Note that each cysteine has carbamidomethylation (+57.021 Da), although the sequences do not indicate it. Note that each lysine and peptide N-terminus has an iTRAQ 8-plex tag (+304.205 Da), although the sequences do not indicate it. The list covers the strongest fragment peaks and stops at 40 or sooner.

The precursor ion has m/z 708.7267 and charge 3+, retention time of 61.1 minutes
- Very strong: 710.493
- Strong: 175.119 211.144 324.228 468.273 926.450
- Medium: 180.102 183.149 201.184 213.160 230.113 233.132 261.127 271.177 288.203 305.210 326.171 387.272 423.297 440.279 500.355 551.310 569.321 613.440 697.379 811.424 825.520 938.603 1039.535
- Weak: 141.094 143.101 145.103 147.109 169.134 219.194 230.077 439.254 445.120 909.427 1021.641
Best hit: YTQNDLM[+15.9949]IDPLIVLR, probability 0.99
Calculated mass: 2123.1603 Da; Precursor error: -1.0 ppm; Intensity explained: 90%; Observed mass: 2123.158 Da; Residues whose order the peaks leave open: none
Peak labels: 710.493 is y6+; 468.273 is b1+; 926.450 is b5+; 211.144 is internal-PL; 175.119 is y1+; 324.228 is internal-PLI; 183.149 is internal-PL-CO; 440.279 is a1+; 551.310 is b2-H2O+; 500.355 is y4+; 387.272 is y3+; 423.297 is internal-PLIV; 697.379 is b3+; 569.321 is b2+; 326.171 is internal-IDP; 825.520 is y7+; 271.177 is y2-NH3+; 305.210 is cleaved tag; 613.440 is y5+; 938.603 is y8+; 233.132 is internal-LM[+15.9949]-CO; 288.203 is y2+; 213.160 is internal-IV; 811.424 is b4+; 1039.535 is b6+; 261.127 is internal-LM[+15.9949]; 230.113 is internal-TQ; 1021.641 is y9-CH4SO+; 439.254 is internal-IDPL; 230.077 is internal-ND; 909.427 is b5-NH3+

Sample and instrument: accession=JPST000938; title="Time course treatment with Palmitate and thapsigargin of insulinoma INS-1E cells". The sample material stems from Rattus rattus. Protease for the digest: trypsin. The measurements used LTQ Orbitrap Velos as the mass spectrometer and HCD for fragmentation.